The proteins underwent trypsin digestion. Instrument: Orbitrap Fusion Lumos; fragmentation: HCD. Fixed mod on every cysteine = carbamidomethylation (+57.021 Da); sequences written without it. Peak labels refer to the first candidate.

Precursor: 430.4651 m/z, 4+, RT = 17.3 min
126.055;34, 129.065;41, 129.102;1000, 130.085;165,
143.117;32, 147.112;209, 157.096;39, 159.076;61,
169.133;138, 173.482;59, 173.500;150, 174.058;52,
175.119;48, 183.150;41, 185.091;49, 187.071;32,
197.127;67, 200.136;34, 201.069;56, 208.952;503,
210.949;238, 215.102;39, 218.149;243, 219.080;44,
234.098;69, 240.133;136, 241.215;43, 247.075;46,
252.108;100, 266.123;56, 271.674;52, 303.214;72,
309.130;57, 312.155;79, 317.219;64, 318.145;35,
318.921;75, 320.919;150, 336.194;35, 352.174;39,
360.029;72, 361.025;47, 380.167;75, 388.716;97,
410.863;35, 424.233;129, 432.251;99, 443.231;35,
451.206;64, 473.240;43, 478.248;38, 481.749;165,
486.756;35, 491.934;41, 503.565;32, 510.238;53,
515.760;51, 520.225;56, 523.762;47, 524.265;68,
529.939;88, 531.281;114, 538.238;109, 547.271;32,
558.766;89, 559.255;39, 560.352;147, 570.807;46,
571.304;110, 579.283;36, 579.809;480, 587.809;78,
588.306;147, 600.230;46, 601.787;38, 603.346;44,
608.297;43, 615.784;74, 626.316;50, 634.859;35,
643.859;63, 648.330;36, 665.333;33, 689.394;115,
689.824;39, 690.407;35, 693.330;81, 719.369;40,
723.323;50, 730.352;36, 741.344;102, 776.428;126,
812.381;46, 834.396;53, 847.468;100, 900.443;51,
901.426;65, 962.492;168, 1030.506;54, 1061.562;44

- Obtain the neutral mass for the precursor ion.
  The value is 1717.831 Da, the product of (m/z − 1.00728) and 4.

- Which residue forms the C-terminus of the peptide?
  Lysine (K).

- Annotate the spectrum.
  y1 147.112
y2 303.214
y4 560.352
y5 689.394
y6 776.428
y6++ 388.716
y7 847.468
y7++ 424.233
y8 962.492
y8++ 481.749
y9 1061.562
y9++ 531.281
y10++ 579.809
y11++ 643.859
y14+++ 529.939
b2 247.075
y1-H2O 129.102
y1-NH3 130.085
y4-H2O++ 271.674
y5-H2O++ 336.194
y8-NH3++ 473.240
y10-H2O++ 570.807
y10-NH3++ 571.304
y11-H2O++ 634.859
a2 219.080
internal PVD 312.155

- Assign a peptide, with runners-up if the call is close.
  MDGEKPVDASEEKRK
How sure: near certain

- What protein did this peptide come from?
  Threonine--tRNA ligase 1, cytoplasmic (Tars1, Q9D0R2), residues 13 to 27.

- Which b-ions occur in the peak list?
  b2.

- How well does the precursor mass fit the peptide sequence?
  Calculation gives m/z 430.4649, hence an error of +0.5 ppm.

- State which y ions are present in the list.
  y1, y2, y4, y5, y6, y7, y8, y9, y10, y11 and y14.